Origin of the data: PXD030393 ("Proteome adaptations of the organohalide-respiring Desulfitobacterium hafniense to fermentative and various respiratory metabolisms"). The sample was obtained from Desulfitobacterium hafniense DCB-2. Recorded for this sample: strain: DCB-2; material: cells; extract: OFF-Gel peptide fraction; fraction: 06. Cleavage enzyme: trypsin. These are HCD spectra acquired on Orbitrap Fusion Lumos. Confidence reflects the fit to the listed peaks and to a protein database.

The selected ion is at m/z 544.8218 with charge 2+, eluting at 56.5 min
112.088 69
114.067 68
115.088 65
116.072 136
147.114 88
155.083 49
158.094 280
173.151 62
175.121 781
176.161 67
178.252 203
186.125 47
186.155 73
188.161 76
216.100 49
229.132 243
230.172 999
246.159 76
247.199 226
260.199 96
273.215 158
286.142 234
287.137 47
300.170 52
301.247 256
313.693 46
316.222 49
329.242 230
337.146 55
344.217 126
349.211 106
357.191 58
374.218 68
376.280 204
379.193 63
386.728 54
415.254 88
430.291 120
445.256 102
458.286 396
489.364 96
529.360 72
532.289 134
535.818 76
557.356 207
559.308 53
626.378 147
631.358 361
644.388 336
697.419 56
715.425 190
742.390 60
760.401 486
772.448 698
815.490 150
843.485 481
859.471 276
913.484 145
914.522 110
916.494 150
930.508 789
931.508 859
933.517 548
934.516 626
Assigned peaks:
* 175.121 = y1 +R
* 246.159 = y2 +A
* 374.218 = y4 +GA
* 445.256 = y5 +A
* 532.289 = y6 +S
* 631.358 = y7 +V
* 760.401 = y8 +E
* 329.242 = b1 +[TMT6plex]-V
* 458.286 = b2 +E
* 557.356 = b3 +V
* 644.388 = b4 +S
* 715.425 = b5 +A
* 772.448 = b6 +G
* 843.485 = b7 +A
* 914.522 = b8 +A
* 158.094 = y1-NH3
* 229.132 = y2-NH3
* 300.170 = y3-NH3
* 357.191 = y4-NH3
* 742.390 = y8-H2O
* 626.378 = b4-H2O
* 697.419 = b5-H2O
* 301.247 = a1
* 430.291 = a2
* 529.360 = a3
* 815.490 = a7
* 535.818 = precursor-H2O(2+)
* 216.100 = internal SAG
* 287.137 = internal SAGA
* 112.088 = immonium R-NH3
* 230.172 = intact tag
Likeliest peptide: [TMT6plex]-VEVSAGAAR
ID confidence: 0.99
Modified residues: a TMT 6/10/11-plex tag on the N-terminus
Mass error: +9.3 ppm
Explained intensity: 55%
Bonds covered: 8 of 8
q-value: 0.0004
Protein: ABC transporter related (Dhaf_3220, B8G1I7)
Taxon: Desulfitobacterium hafniense
Neutral mass: 1087.629 Da